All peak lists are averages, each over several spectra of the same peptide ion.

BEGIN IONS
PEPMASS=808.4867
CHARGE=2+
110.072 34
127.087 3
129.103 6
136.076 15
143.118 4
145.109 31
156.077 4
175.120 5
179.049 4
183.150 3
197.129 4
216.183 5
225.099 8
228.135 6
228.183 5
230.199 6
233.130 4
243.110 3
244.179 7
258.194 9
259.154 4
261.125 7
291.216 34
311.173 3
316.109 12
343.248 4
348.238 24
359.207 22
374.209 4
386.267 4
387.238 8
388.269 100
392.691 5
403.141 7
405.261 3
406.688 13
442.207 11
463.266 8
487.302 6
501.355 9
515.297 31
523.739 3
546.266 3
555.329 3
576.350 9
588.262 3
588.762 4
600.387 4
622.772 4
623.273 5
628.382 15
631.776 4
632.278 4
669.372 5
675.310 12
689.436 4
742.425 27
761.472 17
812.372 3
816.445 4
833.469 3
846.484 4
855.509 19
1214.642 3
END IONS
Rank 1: (+144.10)-IEQINLPYLPK(+144.10) (confidence 99%)
Calculated monoisotopic mass: 1614.9589 Da
Bonds covered: 9 of 10
Stretches of unproven order: P7-Y8
Interpreted peaks: 388.269 y2; 291.216 y1; 145.109 intact tag; 515.297 b3; 742.425 b5; 855.509 b6; 761.472 y5; 136.076 immonium Y; 628.382 b4; 501.355 y3; 258.194 b1; 387.238 b2; 261.125 int(PY); 230.199 a1; 228.135 int(IN); 487.302 a3; 233.130 int(PY-CO); 374.209 int(LPY); 600.387 a4

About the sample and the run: Sample organism: Plasmodium falciparum. Fragmentation type: HCD.